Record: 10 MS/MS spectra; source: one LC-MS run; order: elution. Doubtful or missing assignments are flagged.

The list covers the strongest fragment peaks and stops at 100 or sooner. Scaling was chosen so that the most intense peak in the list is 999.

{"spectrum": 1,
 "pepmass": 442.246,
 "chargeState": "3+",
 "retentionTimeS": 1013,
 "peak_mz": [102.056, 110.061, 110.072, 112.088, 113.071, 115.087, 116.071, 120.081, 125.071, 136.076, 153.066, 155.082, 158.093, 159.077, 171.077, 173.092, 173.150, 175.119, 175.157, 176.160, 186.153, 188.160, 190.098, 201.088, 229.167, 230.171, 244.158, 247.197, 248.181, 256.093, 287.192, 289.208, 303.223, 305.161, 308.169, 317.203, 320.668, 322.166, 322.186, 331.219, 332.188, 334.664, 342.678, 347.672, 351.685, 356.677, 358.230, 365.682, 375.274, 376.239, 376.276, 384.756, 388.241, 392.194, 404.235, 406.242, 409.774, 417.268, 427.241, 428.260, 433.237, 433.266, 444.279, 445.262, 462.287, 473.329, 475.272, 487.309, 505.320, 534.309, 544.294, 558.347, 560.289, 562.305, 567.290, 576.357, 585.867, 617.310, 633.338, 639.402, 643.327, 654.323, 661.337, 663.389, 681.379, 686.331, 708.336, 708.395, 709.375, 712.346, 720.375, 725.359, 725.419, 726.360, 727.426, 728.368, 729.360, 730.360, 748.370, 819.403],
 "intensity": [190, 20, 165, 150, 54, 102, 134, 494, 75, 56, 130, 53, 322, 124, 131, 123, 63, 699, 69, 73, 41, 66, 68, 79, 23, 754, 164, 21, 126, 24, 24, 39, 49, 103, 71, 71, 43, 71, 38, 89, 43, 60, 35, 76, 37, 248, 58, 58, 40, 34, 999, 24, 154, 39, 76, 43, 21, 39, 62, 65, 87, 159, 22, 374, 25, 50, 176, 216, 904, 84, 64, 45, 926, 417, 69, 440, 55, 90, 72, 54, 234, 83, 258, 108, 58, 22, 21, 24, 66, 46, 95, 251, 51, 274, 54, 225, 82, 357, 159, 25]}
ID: (tmt)-TGGDTSAEK(tmt) via the M+1 peak [high]
Calculated mass: 1322.7084 Da; From protein: Y box binding protein 1 (YBX1, A0A669BQB5); Residues: 285-293; Organism: Oreochromis niloticus; Observed mass: 1323.716 Da (M+1 peak); Order taken from the database: none
Ion assignments:
* 102.056 = imm. E
* 230.171 = whole tag
* 244.158 = y2-H2O 2+
* 303.223 = a1
* 331.219 = b1
* 376.276 = y1
* 388.241 = b2
* 417.268 = a3
* 445.262 = b3
* 487.309 = y2-H2O
* 505.320 = y2
* 558.347 = y3-H2O
* 560.289 = b4
* 576.357 = y3
* 633.338 = a5
* 643.327 = b5-H2O
* 661.337 = b5
* 663.389 = y4
* 720.375 = a6
* 730.360 = b6-H2O
* 748.370 = b6
* 819.403 = b7

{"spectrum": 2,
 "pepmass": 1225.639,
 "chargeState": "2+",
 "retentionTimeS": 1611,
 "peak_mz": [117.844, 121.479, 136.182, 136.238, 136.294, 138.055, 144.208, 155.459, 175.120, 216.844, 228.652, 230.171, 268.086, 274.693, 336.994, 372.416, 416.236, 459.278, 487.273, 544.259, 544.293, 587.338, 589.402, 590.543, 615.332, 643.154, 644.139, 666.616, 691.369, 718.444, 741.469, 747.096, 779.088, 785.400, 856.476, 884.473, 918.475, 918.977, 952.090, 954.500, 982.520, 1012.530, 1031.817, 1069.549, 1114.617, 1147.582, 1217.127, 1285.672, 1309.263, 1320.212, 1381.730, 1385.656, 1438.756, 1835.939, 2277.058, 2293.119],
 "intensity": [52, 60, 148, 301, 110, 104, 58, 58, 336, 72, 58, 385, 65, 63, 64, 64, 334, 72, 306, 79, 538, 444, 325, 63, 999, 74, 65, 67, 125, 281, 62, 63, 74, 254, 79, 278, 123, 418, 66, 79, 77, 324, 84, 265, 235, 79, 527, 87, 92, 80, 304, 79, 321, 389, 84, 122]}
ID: (tmt)-GEAGAP(ox)GVQGPP(ox)GPP(ox)GEEGK(tmt)R [medium]
Observed mass: 2449.263 Da
Ion assignments:
* 175.120 = y1
* 230.171 = whole tag
* 416.236 = b2
* 459.278 = a3
* 487.273 = b3
* 544.293 = b4
* 587.338 = a5
* 589.402 = y3
* 615.332 = b5
* 691.369 = y11 2+
* 718.444 = y4
* 785.400 = b7
* 856.476 = a8
* 884.473 = b8
* 918.475 = y16 2+
* 982.520 = y18 2+
* 1012.530 = b9
* 1069.549 = b10
* 1114.617 = y8
* 1217.127 = precursor-NH3 2+
* 1381.730 = y11
* 1438.756 = y12
* 1835.939 = y16

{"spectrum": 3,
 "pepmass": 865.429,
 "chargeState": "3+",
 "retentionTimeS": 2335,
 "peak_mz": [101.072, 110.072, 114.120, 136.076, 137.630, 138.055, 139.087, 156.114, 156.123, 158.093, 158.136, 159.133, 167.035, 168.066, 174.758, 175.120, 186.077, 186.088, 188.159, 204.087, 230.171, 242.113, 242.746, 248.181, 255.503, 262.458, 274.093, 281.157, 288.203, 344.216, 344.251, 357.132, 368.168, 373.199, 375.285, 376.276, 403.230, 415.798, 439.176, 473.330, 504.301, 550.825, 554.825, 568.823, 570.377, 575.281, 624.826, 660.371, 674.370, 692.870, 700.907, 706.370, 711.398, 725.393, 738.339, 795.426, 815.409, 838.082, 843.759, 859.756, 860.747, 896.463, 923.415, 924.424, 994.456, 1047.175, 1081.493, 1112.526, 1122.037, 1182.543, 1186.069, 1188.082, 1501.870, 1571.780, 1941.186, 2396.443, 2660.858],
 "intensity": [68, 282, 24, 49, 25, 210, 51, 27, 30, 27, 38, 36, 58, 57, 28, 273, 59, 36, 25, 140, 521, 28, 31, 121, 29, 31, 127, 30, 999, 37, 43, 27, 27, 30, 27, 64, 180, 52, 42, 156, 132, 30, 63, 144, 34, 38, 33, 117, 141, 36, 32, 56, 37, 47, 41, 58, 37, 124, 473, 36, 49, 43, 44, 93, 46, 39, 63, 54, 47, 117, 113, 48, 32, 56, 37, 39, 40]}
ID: (tmt)-QK(tmt)YEEM(ox)QTSAGQYGDDLR via the M+1 peak [high]
Calculated mass: 2592.2532 Da; From protein: Keratin, type II cytoskeletal 8 (LOC100702519, A0A669EVI4); Residues: 327-344; Organism: Oreochromis niloticus; Observed mass: 2593.265 Da (M+1 peak); Order taken from the database: Q1-E4, M6-Q7, G11-Q12, G14-D15
Ion assignments:
* 101.072 = imm. Q
* 136.076 = imm. Y
* 158.093 = y1-NH3
* 175.120 = y1
* 230.171 = whole tag
* 288.203 = y2
* 403.230 = y3
* 504.301 = b4 2+
* 568.823 = b5 2+
* 575.281 = y5
* 706.370 = b7 2+
* 738.339 = y6
* 843.759 = precursor-CH4SO 3+
* 923.415 = y8
* 924.424 = y8 13C
* 994.456 = y9
* 1081.493 = y10
* 1182.543 = y11

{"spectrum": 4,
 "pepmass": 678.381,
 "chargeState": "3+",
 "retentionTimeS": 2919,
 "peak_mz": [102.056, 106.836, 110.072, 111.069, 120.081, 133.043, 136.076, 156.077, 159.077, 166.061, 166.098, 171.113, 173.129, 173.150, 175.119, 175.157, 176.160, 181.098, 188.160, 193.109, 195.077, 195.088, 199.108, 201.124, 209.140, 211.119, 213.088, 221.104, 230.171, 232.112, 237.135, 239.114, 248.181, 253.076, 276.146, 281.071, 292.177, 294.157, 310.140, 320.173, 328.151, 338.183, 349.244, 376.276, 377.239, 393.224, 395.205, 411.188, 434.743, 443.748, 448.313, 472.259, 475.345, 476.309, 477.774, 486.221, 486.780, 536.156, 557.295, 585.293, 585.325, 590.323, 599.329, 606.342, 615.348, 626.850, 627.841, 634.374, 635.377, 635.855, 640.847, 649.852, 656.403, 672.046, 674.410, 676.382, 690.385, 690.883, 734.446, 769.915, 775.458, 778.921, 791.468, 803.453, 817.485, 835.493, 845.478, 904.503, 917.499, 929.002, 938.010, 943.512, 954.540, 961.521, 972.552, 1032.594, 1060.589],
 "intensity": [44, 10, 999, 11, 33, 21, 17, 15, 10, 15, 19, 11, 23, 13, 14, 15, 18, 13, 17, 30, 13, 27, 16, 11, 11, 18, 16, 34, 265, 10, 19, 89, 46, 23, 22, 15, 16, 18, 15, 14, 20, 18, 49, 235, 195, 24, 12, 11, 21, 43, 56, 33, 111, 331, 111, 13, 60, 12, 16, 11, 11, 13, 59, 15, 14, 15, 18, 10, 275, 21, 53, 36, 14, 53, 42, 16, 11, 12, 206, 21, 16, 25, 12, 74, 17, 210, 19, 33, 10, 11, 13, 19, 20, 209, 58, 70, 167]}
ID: (tmt)-FVPTETGVHTVC(cam)VK(tmt) via the M+1 peak [high]
Calculated mass: 2031.1229 Da; From protein: Filamin A (flna, I3KN85); Residues: 2102-2115; Organism: Oreochromis niloticus; Observed mass: 2032.121 Da (M+1 peak); Order taken from the database: P3-T4
Ion assignments:
* 102.056 = imm. E
* 110.072 = imm. H
* 120.081 = imm. F
* 133.043 = imm. C(cam)
* 159.077 = TG internal
* 171.113 = PT-CO internal
* 173.129 = TV-CO internal
* 181.098 = PT-H2O internal
* 199.108 = PT internal
* 201.124 = TV internal
* 209.140 = VH-CO internal
* 211.119 = HT-CO internal
* 221.104 = HT-H2O internal
* 230.171 = whole tag
* 237.135 = VH internal
* 239.114 = HT internal
* 294.157 = GVH internal
* 310.140 = PTE-H2O internal
* 320.173 = VHT-H2O internal
* 328.151 = PTE internal
* 338.183 = VHT internal
* 349.244 = a1
* 376.276 = y1
* 377.239 = b1
* 395.205 = TGVH internal
* 448.313 = a2
* 475.345 = y2
* 476.309 = b2
* 477.774 = y6-H2O 2+
* 486.221 = PTETG internal
* 486.780 = y6 2+
* 585.293 = PTETGV internal
* 590.323 = b9-H2O 2+
* 599.329 = b9 2+
* 606.342 = y9-H2O 2+
* 615.348 = y9 2+
* 635.377 = y3
* 640.847 = b10-H2O 2+
* 649.852 = b10 2+
* 656.403 = b4-H2O
* 672.046 = precursor-H2O 3+
* 674.410 = b4
* 690.385 = b11-H2O 2+
* 690.883 = b11-H2O 2+ 13C
* 734.446 = y4
* 769.915 = y12-H2O 2+
* 775.458 = a5
* 778.921 = y12 2+
* 803.453 = b5
* 817.485 = y5-H2O
* 835.493 = y5
* 904.503 = b6
* 943.512 = b7-H2O
* 954.540 = y6-H2O
* 961.521 = b7
* 972.552 = y6
* 1032.594 = a8
* 1060.589 = b8

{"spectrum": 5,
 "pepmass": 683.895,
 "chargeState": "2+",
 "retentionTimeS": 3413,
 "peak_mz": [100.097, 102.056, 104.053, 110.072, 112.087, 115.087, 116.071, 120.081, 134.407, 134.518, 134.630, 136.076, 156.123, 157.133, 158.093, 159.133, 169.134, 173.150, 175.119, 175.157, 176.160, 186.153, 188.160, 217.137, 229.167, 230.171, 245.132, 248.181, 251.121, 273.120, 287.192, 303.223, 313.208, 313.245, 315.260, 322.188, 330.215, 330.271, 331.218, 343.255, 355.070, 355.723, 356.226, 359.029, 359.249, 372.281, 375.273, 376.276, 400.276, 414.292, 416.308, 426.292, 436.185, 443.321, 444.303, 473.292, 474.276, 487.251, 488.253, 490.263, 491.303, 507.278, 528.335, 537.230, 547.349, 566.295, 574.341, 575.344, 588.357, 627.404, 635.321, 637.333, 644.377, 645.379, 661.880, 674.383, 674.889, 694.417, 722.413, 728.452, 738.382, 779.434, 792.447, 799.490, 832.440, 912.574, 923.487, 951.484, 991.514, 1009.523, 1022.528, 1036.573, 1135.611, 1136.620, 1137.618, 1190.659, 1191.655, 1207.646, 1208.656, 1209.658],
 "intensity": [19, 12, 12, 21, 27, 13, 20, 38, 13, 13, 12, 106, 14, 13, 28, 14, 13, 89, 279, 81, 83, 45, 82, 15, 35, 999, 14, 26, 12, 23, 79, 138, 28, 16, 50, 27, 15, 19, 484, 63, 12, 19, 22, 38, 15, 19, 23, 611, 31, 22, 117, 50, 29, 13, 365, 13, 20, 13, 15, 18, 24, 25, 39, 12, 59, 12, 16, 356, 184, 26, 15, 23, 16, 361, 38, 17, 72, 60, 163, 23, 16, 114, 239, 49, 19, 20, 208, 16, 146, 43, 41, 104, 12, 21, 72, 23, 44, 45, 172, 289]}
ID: (tmt)-LANVTAIYDR via the M+2 peak [fairly high]
Calculated mass: 1363.7663 Da; From protein: Pre-mRNA-processing factor 39 (PRPF39, I3IWV0); Residues: 315-324; Organism: Oreochromis niloticus; Observed mass: 1365.775 Da (M+2 peak); Order taken from the database: Y8-D9
Ion assignments:
* 112.087 = imm. R-NH3
* 136.076 = imm. Y
* 158.093 = y1-NH3
* 175.119 = y1
* 230.171 = whole tag
* 273.120 = y2-NH3
* 315.260 = a1
* 343.255 = b1
* 414.292 = b2
* 436.185 = y3-NH3
* 528.335 = b3
* 566.295 = y4
* 627.404 = b4
* 637.333 = y5
* 674.383 = precursor-NH3 2+
* 674.889 = precursor-NH3 2+ 13C
* 728.452 = b5
* 738.382 = y6
* 799.490 = b6
* 912.574 = b7
* 951.484 = y8
* 1022.528 = y9
* 1190.659 = b9
* 1191.655 = b9 13C

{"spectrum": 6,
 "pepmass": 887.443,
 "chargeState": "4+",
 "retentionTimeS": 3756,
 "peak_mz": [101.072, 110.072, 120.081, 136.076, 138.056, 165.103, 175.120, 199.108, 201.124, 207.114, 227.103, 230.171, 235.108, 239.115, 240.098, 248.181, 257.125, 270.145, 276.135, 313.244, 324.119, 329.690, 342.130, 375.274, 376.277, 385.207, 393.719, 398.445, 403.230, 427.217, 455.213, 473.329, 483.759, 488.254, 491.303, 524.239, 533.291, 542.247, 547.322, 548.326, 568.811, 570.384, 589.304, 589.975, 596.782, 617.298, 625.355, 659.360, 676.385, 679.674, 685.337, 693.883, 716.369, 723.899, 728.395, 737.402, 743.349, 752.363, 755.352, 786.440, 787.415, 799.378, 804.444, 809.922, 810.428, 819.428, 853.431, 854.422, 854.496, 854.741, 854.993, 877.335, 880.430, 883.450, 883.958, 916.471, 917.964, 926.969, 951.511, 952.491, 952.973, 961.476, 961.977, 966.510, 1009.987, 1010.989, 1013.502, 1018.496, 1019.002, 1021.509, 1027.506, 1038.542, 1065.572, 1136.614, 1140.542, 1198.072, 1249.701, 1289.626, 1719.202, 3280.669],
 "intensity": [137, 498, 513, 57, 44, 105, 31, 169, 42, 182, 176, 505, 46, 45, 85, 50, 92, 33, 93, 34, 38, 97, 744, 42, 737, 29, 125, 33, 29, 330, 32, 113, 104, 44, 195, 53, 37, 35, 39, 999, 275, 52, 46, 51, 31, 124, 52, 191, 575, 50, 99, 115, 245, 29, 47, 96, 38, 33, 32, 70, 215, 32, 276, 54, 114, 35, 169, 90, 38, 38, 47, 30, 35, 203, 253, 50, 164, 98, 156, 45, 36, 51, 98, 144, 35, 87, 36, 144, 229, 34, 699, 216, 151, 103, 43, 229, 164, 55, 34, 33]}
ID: (tmt)-EEEVHLVALHSYESSNPEDLSFQQGDK(tmt) via the M+1 peak [high]
Calculated mass: 3544.7364 Da; From protein: Neutrophil cytosolic factor 2 (ncf2, A0A669E4W5); Residues: 430-456; Organism: Oreochromis niloticus; Observed mass: 3545.743 Da (M+1 peak); Order taken from the database: E1-E2, Y12-E13, S15-N16, P17-E18
Ion assignments:
* 101.072 = imm. Q
* 110.072 = imm. H
* 120.081 = imm. F
* 136.076 = imm. Y
* 199.108 = PE-CO internal
* 201.124 = LS internal
* 207.114 = SF-CO internal
* 227.103 = PE internal
* 230.171 = whole tag
* 235.108 = SF internal
* 257.125 = QQ internal
* 276.135 = FQ internal
* 324.119 = PED-H2O internal
* 329.690 = y4-H2O 2+
* 342.130 = PED internal
* 376.277 = y1
* 393.719 = y5-H2O 2+
* 427.217 = b5 2+
* 455.213 = PEDL internal
* 483.759 = b6 2+
* 488.254 = b2
* 491.303 = y2
* 533.291 = b7 2+
* 542.247 = PEDLS internal
* 548.326 = y3
* 568.811 = b8 2+
* 589.304 = b13 3+
* 617.298 = b3
* 625.355 = b9 2+
* 659.360 = y4-NH3
* 676.385 = y4
* 685.337 = b16 3+
* 693.883 = b10 2+
* 716.369 = b4
* 728.395 = b11-H2O 2+
* 737.402 = b11 2+
* 786.440 = y5-H2O
* 787.415 = y5-NH3
* 804.444 = y5
* 809.922 = b12-H2O 2+
* 810.428 = b12-H2O 2+ 13C
* 853.431 = b5
* 883.450 = b13 2+
* 883.958 = b13 2+ 13C
* 917.964 = b14-H2O 2+
* 926.969 = b14 2+
* 951.511 = y6
* 961.476 = b15-H2O 2+
* 961.977 = b15-H2O 2+ 13C
* 966.510 = b6
* 1018.496 = b16-H2O 2+
* 1019.002 = b16-NH3 2+
* 1021.509 = y7-NH3
* 1027.506 = b16 2+
* 1038.542 = y7
* 1065.572 = b7
* 1136.614 = b8
* 1140.542 = b18 2+
* 1198.072 = b19 2+
* 1249.701 = b9
* 1289.626 = b21-NH3 2+

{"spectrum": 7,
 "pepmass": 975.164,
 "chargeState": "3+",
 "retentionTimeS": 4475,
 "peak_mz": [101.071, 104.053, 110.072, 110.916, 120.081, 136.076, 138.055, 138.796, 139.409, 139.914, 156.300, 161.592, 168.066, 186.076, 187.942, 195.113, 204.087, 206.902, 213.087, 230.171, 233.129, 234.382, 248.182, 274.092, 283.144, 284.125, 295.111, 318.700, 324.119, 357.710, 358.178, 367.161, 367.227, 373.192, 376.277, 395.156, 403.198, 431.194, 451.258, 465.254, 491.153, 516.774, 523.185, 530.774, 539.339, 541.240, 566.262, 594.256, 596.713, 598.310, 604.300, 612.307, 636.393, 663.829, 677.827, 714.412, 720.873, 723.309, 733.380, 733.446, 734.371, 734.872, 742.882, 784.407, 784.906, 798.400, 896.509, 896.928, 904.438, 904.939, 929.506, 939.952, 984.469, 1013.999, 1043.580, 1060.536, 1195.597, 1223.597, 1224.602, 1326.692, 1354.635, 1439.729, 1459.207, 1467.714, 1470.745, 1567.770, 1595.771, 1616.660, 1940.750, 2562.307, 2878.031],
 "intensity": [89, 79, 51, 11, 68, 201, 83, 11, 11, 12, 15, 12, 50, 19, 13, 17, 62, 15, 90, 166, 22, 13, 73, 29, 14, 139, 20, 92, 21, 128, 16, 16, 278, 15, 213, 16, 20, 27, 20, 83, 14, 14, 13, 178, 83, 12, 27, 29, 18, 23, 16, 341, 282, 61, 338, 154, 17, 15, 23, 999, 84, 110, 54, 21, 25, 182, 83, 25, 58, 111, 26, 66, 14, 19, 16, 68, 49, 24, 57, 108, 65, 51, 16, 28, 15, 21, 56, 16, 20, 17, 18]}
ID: (tmt)-RGGVDSQMYMIQPDAFYPPYK(tmt) via the M+2 peak [high]
Calculated mass: 2920.4658 Da; From protein: Fibrinogen beta chain (fgb, I3K9D6); Residues: 269-289; Organism: Oreochromis niloticus; Observed mass: 2922.470 Da (M+2 peak); Order taken from the database: R1-D5, S6-Q7, P13-D14
Ion assignments:
* 101.071 = imm. Q
* 104.053 = imm. M
* 120.081 = imm. F
* 136.076 = imm. Y
* 195.113 = PP internal
* 213.087 = PD internal
* 230.171 = whole tag
* 284.125 = PDA internal
* 295.111 = MY internal
* 318.700 = y3 2+
* 357.710 = b5 2+
* 358.178 = YPP internal
* 367.227 = y4 2+
* 373.192 = MIQ internal
* 376.277 = y1
* 431.194 = PDAF internal
* 465.254 = b7 2+
* 530.774 = b8 2+
* 539.339 = y2
* 594.256 = PDAFY internal
* 612.307 = b9 2+
* 636.393 = y3
* 677.827 = b10 2+
* 714.412 = b5
* 733.446 = y4
* 734.371 = b11 2+
* 734.872 = b11 2+ 13C
* 798.400 = b12 2+
* 896.509 = y5
* 904.438 = b14 2+
* 904.939 = b14 2+ 13C
* 929.506 = b7
* 939.952 = b15 2+
* 1043.580 = y6
* 1060.536 = b8
* 1223.597 = b9
* 1224.602 = b9 13C
* 1326.692 = y9
* 1354.635 = b10

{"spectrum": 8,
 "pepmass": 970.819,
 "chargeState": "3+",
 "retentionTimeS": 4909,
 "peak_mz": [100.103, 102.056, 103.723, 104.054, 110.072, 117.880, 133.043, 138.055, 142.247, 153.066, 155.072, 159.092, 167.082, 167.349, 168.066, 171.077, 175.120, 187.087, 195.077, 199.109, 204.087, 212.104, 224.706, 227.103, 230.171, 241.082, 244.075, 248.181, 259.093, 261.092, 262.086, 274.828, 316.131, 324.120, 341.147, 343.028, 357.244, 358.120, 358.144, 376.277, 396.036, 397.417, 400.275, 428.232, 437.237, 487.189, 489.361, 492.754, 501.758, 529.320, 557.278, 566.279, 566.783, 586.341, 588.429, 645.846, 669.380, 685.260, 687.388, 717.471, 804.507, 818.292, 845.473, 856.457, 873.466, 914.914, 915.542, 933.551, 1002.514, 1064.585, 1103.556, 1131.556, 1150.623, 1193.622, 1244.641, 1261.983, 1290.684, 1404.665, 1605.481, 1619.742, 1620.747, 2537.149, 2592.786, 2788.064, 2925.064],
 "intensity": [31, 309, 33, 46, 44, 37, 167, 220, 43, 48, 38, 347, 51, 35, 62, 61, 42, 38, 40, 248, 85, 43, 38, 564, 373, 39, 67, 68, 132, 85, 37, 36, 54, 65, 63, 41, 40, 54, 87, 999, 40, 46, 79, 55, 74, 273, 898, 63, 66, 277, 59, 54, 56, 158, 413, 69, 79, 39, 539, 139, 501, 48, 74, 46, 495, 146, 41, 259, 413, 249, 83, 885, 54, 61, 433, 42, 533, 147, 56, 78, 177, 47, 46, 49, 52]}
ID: (tmt)-GIEGTWEEIC(cam)TNPEMESEVLK(tmt) via the M+1 peak [fairly high]
Calculated mass: 2908.4240 Da; From protein: long-chain-fatty-acid--CoA ligase (ACSL4, A0A669B2N7); Residues: 642-662; Organism: Oreochromis niloticus; Observed mass: 2909.435 Da (M+1 peak); Order taken from the database: G1-I2, T11-N12
Ion assignments:
* 102.056 = imm. E
* 104.054 = imm. M
* 133.043 = imm. C(cam)
* 159.092 = imm. W
* 199.109 = PE-CO internal
* 212.104 = NP internal
* 227.103 = PE internal
* 230.171 = whole tag
* 241.082 = EE-H2O internal
* 244.075 = C(cam)T-H2O internal
* 259.093 = EE internal
* 261.092 = EM internal
* 262.086 = C(cam)T internal
* 316.131 = WE internal
* 341.147 = NPE internal
* 358.144 = PEM internal
* 376.277 = y1
* 400.275 = b2
* 487.189 = PEME internal
* 489.361 = y2
* 529.320 = b3
* 586.341 = b4
* 588.429 = y3
* 645.846 = y9 2+
* 669.380 = b5-H2O
* 687.388 = b5
* 717.471 = y4
* 804.507 = y5
* 845.473 = a6
* 873.466 = b6
* 915.542 = y6-H2O
* 933.551 = y6
* 1002.514 = b7
* 1064.585 = y7
* 1103.556 = a8
* 1131.556 = b8
* 1193.622 = y8
* 1244.641 = b9
* 1290.684 = y9
* 1404.665 = b10
* 1619.742 = b12
* 1620.747 = b12 13C

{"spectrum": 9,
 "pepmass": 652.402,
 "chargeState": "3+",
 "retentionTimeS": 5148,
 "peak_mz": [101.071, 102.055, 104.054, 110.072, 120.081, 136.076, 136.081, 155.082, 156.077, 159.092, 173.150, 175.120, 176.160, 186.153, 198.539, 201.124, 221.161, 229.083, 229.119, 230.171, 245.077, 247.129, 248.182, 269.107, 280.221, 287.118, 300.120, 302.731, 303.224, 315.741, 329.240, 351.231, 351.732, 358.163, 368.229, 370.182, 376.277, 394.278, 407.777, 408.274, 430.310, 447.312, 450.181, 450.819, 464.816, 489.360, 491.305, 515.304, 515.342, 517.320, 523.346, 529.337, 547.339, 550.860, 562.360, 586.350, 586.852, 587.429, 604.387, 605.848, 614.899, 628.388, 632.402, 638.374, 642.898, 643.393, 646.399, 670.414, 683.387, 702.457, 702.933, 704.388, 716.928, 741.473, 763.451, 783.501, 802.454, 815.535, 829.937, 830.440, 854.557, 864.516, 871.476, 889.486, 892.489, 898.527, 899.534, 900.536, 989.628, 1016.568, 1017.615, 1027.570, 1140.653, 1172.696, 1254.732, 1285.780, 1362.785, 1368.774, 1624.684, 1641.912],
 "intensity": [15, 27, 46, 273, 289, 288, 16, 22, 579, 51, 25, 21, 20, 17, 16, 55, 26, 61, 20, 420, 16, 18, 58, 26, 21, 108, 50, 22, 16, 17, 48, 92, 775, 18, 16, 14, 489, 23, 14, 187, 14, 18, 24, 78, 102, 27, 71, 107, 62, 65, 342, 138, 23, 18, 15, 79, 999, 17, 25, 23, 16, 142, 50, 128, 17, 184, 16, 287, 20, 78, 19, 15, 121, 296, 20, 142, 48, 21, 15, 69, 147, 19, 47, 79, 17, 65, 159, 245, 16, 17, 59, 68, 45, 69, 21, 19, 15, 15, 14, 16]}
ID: (tmt)-K(tmt)DIIEDIFFK(tmt) [high]
Calculated mass: 1954.1748 Da; From protein: trypsin (habp2, A0A669DNA3); Residues: 149-158; Organism: Oreochromis niloticus; Observed mass: 1954.184 Da; Order taken from the database: none
Ion assignments:
* 102.055 = imm. E
* 120.081 = imm. F
* 201.124 = DI-CO internal
* 229.119 = DI internal
* 230.171 = whole tag
* 245.077 = ED internal
* 351.732 = b2 2+
* 358.163 = IED internal
* 376.277 = y1
* 408.274 = b3 2+
* 464.816 = b4 2+
* 523.346 = y2
* 529.337 = b5 2+
* 586.852 = b6 2+
* 587.429 = b1
* 643.393 = b7 2+
* 646.399 = precursor-H2O 3+
* 670.414 = y3
* 702.457 = b2
* 716.928 = b8 2+
* 783.501 = y4
* 815.535 = b3
* 898.527 = y5
* 1027.570 = y6
* 1140.653 = y7
* 1172.696 = b6
* 1285.780 = b7
* 1368.774 = y9

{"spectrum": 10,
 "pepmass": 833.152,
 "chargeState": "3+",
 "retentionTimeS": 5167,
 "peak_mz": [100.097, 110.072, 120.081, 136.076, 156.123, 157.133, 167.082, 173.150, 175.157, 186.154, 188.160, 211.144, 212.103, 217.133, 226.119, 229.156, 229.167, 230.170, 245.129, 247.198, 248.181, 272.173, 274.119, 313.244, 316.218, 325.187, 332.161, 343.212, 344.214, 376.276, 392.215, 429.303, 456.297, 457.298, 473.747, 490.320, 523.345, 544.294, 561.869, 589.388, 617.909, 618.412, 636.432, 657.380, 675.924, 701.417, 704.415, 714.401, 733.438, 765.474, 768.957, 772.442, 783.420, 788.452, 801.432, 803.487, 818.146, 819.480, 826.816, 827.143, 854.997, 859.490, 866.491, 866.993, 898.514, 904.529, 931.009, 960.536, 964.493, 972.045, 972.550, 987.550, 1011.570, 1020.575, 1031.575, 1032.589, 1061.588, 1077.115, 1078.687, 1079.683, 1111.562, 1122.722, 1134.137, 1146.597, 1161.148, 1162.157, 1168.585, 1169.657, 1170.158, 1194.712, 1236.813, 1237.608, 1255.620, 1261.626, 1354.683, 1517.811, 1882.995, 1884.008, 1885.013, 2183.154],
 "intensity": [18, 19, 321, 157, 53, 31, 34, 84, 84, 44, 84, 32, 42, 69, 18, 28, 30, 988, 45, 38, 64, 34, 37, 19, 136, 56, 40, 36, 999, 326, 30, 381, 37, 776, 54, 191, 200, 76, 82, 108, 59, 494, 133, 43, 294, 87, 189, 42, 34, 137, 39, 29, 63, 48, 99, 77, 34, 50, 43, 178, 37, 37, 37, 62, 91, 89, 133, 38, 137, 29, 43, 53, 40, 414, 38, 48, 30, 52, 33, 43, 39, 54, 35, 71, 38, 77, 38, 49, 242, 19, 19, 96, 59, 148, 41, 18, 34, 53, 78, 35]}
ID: (tmt)-NLPFSATADDLK(tmt)EIFK(tmt) via the M+1 peak [high]
Calculated mass: 2495.4244 Da; From protein: Nucleolin (ncl, I3K3Q2); Residues: 381-396; Organism: Oreochromis niloticus; Observed mass: 2496.434 Da (M+1 peak); Order taken from the database: none
Ion assignments:
* 120.081 = imm. F
* 211.144 = LP internal
* 217.133 = PF-CO internal
* 230.170 = whole tag
* 245.129 = PF internal
* 316.218 = a1
* 332.161 = PFS internal
* 344.214 = b1
* 376.276 = y1
* 429.303 = a2
* 457.298 = b2
* 523.345 = y2
* 561.869 = y5 2+
* 618.412 = y6 2+
* 636.432 = y3
* 675.924 = y7 2+
* 701.417 = b4
* 733.438 = y8 2+
* 765.474 = y4
* 768.957 = y9 2+
* 788.452 = b5
* 819.480 = y10 2+
* 826.816 = precursor-H2O 3+
* 827.143 = precursor-NH3 3+
* 854.997 = y11 2+
* 859.490 = b6
* 866.491 = b12 2+
* 866.993 = b12 2+ 13C
* 898.514 = y12 2+
* 931.009 = b13 2+
* 960.536 = b7
* 972.045 = y13 2+
* 972.550 = y13 2+ 13C
* 987.550 = b14 2+
* 1011.570 = y14-H2O 2+
* 1020.575 = y14 2+
* 1031.575 = b8
* 1077.115 = y15 2+
* 1122.722 = y5
* 1146.597 = b9
* 1261.626 = b10

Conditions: The origin of the sample is Oreochromis niloticus niloticus. Experimental condition: fraction: 5. Digest: trypsin. The spectra come from Q Exactive, and fragmentation was by HCD.